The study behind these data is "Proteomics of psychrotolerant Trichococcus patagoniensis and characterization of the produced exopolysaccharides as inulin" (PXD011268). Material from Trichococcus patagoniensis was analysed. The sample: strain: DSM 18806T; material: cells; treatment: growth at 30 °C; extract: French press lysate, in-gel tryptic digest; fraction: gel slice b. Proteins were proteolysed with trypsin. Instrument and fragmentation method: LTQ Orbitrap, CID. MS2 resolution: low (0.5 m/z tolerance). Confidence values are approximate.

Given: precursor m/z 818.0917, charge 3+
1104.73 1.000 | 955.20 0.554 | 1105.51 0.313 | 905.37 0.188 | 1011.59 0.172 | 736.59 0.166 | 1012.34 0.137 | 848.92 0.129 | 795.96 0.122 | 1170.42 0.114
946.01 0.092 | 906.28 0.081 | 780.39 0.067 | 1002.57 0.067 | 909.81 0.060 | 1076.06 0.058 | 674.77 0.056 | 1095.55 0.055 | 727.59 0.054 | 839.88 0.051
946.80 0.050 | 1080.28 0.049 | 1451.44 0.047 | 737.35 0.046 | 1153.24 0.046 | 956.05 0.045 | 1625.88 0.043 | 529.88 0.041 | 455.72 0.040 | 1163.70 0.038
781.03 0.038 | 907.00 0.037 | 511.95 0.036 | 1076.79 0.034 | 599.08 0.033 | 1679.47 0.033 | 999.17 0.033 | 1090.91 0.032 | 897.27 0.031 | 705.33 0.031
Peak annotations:
1095.55 → y10
599.08 → y11++ +T
727.59 → y13++ +EK
1625.88 → y15 +TA
848.92 → y16++ +A
905.37 → y17++ +L
955.20 → y18++ +V
1011.59 → y19++ +I
674.77 → y19+++
1076.06 → y20++ +E
1104.73 → y21++ +G
1170.42 → y22++ +M
839.88 → y16-H2O++
946.01 → y18-H2O++
1002.57 → y19-H2O++
Peptide candidates:
- LMGEIVLATAEKTADRNGFGC[Carbamidomethyl]AK (very high, 99%)
PTMs: carbamidomethylation on C21
Chemical formula: C104H174N30O34S2
Calculated mass: 2451.2250 Da
Precursor mass error: +11.5 ppm
Matched intensity: 62%
Cleavages seen: 11 of 22
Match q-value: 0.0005
Protein: UPF0210 protein C8U37_111108 (C8U37_111108, A0A2T5IJL5)
Taxon: Trichococcus patagoniensis
Measured neutral mass: 2451.253 Da
Stretches of unproven order: T9-A10, E11-K12, A14-K23